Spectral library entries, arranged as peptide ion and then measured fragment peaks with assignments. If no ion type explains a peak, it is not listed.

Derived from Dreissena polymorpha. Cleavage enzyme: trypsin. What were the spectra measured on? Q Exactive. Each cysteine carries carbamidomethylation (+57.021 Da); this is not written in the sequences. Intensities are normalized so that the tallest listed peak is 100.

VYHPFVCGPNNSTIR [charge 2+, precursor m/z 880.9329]
mz=1361.662 int=100 y12
mz=400.197 int=48 b3
mz=1018.472 int=18 y9
mz=740.862 int=14 y13-H2O(2+)
mz=1264.615 int=12 y11
mz=1117.529 int=11 y10
mz=858.442 int=11 y8
mz=382.187 int=10 b3-H2O
mz=235.118 int=8 HP internal
mz=175.118 int=8 y1
mz=245.128 int=7 b2-H2O
mz=681.331 int=6 y12(2+)
mz=136.075 int=6 Imm-Y
mz=749.858 int=5 y13(2+)
mz=301.128 int=5 YH internal
mz=1344.639 int=4 y12-NH3
mz=235.142 int=3 a2
mz=801.427 int=3 y7
mz=344.195 int=2 PFV internal
mz=1001.444 int=2 y9-NH3
mz=644.319 int=2 b5
How sure: confident

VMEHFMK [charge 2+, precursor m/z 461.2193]
mz=72.081 int=100 Imm-V
mz=129.102 int=41 y1-H2O
mz=203.121 int=41 a2
mz=84.081 int=30 Imm-K-NH3
mz=147.112 int=22 y1
mz=414.175 int=18 EHF internal
mz=110.072 int=17 Imm-H
mz=104.053 int=16 Imm-M
mz=691.321 int=16 y5
mz=425.220 int=15 y3
mz=130.086 int=15 y1-NH3
mz=120.081 int=15 Imm-F
mz=267.109 int=14 EH internal
mz=822.362 int=12 y6
mz=562.279 int=12 y4
mz=285.134 int=11 HF internal
mz=278.152 int=8 y2
mz=396.165 int=8 EHF-H2O internal
mz=249.098 int=7 EH-H2O internal
mz=231.116 int=6 b2
mz=411.684 int=6 y6(2+)
mz=84.045 int=3 Imm-E-H2O
mz=102.055 int=3 Imm-E
How sure: confident

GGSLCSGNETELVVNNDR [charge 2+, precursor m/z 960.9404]
mz=617.301 int=100 y5
mz=1446.683 int=80 y13
mz=518.232 int=70 y4
mz=1059.544 int=58 y9
mz=1359.649 int=54 y12
mz=716.371 int=53 y6
mz=829.453 int=43 y7
mz=1606.717 int=35 y14
mz=175.119 int=35 y1
mz=958.494 int=33 y8
mz=1188.581 int=32 y10
mz=1302.621 int=21 y11
mz=287.172 int=19 a4
mz=202.082 int=19 b3
mz=297.156 int=15 b4-H2O
mz=315.165 int=12 b4
mz=404.190 int=12 y3
mz=501.203 int=10 y4-NH3
mz=1589.682 int=10 y14-NH3
mz=1429.665 int=10 y13-NH3
mz=133.043 int=9 Imm-C(cam)
mz=290.147 int=9 y2
mz=184.072 int=8 b3-H2O
mz=1342.620 int=7 y12-NH3
mz=845.312 int=6 b9-NH3
mz=457.186 int=6 b5-H2O
mz=1428.681 int=5 y13-H2O
mz=419.133 int=5 CSGN internal
mz=600.272 int=5 y5-NH3
mz=1171.564 int=5 y10-NH3
mz=274.121 int=4 LC internal
mz=248.068 int=4 CS internal
How sure: confident

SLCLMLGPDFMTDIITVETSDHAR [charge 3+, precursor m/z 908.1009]
mz=1015.482 int=100 y9
mz=1128.565 int=95 y10
mz=1457.726 int=61 y13
mz=361.154 int=58 b3
mz=383.219 int=54 y3
mz=815.363 int=45 y7
mz=1356.677 int=42 y12
mz=914.437 int=42 y8
mz=274.122 int=38 LC internal
mz=1241.644 int=33 y11
mz=405.162 int=26 CLM internal
mz=686.325 int=25 y6
mz=1588.763 int=25 y14
mz=201.124 int=23 b2
mz=707.271 int=22 PDFMTD internal
mz=360.156 int=22 PDF internal
mz=246.127 int=22 LC-CO internal
mz=474.243 int=21 b4
mz=270.109 int=19 GPD internal
mz=213.087 int=17 PD internal
mz=605.276 int=13 b5
mz=1002.969 int=13 y18(2+)
mz=456.228 int=13 b4-H2O
How sure: confident

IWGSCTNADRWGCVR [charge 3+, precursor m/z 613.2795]
mz=769.833 int=100 y13(2+)
mz=862.874 int=29 y14(2+)
mz=159.091 int=21 Imm-W
mz=417.213 int=20 y6(2+)
mz=272.175 int=17 a2
mz=175.119 int=15 y1
mz=741.320 int=10 y12(2+)
mz=760.828 int=7 y13-H2O(2+)
mz=697.803 int=6 y11(2+)
mz=931.413 int=6 y7-NH3
mz=617.793 int=5 y10(2+)
mz=677.319 int=5 y5
mz=300.170 int=5 b2
mz=854.364 int=5 y14-NH3(2+)
mz=567.266 int=5 y9(2+)
mz=491.237 int=4 y4
mz=1116.494 int=4 y9-NH3
mz=1002.464 int=4 y8-NH3
mz=133.043 int=4 Imm-C(cam)
How sure: confident